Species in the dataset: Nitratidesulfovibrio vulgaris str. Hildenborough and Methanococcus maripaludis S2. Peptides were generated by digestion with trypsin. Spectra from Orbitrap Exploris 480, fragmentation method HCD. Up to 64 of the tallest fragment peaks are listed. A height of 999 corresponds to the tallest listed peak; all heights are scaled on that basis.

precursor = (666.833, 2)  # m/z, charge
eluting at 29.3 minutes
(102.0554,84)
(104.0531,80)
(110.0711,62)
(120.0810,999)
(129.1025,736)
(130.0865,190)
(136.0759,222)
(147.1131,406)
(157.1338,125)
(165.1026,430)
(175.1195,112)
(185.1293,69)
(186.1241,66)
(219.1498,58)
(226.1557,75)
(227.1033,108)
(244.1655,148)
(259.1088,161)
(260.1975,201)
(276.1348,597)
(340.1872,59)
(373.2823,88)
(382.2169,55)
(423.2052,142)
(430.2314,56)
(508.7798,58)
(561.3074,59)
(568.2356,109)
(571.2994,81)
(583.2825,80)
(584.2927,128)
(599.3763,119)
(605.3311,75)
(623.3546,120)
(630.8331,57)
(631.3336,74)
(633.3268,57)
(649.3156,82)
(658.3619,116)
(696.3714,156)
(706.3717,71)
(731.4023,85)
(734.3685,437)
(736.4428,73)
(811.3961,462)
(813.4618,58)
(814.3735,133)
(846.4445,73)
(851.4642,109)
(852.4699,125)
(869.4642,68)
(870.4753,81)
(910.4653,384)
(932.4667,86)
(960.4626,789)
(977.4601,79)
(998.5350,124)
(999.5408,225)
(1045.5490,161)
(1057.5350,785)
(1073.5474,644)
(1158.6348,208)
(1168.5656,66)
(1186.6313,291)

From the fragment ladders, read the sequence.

A neutral mass of 1331.651 Da follows from the precursor at m/z 666.833 with charge 2+.

y-ion ladder, read starting at the C-terminus, from H2O plus a proton (19.018):
y1 147.1131: +128.0953 = K
y2 244.1655: +97.0524 = P
y ion 430.2314: +186.0659 = a mass that would fit W, or A + D, or E + G
y ion 583.2825: +153.0511 = H(+15.99)
y ion 696.3714: +113.0889 = L/I
y ion 811.3961: +115.0247 = D
y ion 910.4653: +99.0692 = V
y ion 1057.5350: +147.0697 = F
Going from the last y ion to the whole peptide (MH+): 275.12 = a mass that would fit F + Q, or K + M(+15.99)

For the b series, read from the N-terminus and start from a proton (1.007):
b2 276.1348: +275.1275 = a mass that would fit F + Q, or K + M(+15.99)
b3 423.2052: +147.0704 = F
b ion 960.4626: +537.2574 = a gap (residues unknown)
What remains between the final b ion and the whole peptide (MH+, less water)? 354.19 = a gap (residues unknown)

b 960.4626 plus y 430.2314 differs from the neutral mass plus two protons by 57.03 = G
b 960.4626 plus y 244.1655 differs from the neutral mass plus two protons by 129.04 = E

Reading, N- to C-terminus: [275.1275 Da]FVDLH(+15.99)GEPK (unresolved stretches are given as masses). Mass does not tell L from I, so L stands for either.

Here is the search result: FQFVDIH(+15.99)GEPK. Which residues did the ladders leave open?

- FQ: calculated 275.127, observed 275.1275
The whole peptide comes to 1331.651 Da, against 1331.651 measured.

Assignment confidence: fairly high
Fragment matches: 147.11 y1, 244.17 y2, 430.23 y4, 583.28 y5, 696.37 y6, 811.40 y7, 910.47 y8, 1057.54 y9, 276.13 b2, 423.21 b3, 960.46 b8, 129.10 y1-H2O, 130.09 y1-NH3, 226.16 y2-H2O, 584.29 y10-H2O++, 259.11 b2-NH3, 932.47 a8, 227.10 internal EP, 102.06 imm. E, 110.07 imm. H, 120.08 imm. F